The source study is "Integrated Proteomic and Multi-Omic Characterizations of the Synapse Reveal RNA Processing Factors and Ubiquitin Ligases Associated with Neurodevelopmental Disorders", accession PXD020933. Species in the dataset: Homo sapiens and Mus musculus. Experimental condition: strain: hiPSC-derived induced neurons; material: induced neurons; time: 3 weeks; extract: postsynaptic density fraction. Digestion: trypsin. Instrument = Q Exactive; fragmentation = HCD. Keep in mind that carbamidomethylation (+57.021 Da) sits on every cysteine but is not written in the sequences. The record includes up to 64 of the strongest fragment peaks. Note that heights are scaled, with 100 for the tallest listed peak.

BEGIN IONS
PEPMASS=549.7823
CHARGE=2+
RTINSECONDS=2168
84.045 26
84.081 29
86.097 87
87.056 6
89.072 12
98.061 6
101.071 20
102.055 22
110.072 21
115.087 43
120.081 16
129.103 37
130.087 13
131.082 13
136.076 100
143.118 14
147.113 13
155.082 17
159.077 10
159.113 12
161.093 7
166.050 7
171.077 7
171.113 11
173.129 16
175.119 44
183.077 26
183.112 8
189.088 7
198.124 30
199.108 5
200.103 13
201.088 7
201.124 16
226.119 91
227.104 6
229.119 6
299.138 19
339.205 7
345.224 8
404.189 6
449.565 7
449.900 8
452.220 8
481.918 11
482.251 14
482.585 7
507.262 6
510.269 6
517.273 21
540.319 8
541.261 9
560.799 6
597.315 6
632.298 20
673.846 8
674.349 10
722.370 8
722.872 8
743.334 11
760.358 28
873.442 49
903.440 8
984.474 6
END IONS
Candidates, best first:
1. (+26.02)-AQLQDLNDR 90%
Monoisotopic mass: 1097.5465 Da
Share of listed intensity explained: 40%
Bond coverage: 7 of 8
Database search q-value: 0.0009
Neutral mass: 1097.550 Da
Fragment annotation:
84.045 Q-NH3 immonium
86.097 L/I immonium
87.056 N immonium
98.061 b1
101.071 Q immonium
175.119 y1
198.124 a2
226.119 b2
339.205 b3
404.189 y3
517.273 y4
632.298 y5
743.334 y6-NH3
760.358 y6
873.442 y7
984.474 y8-NH3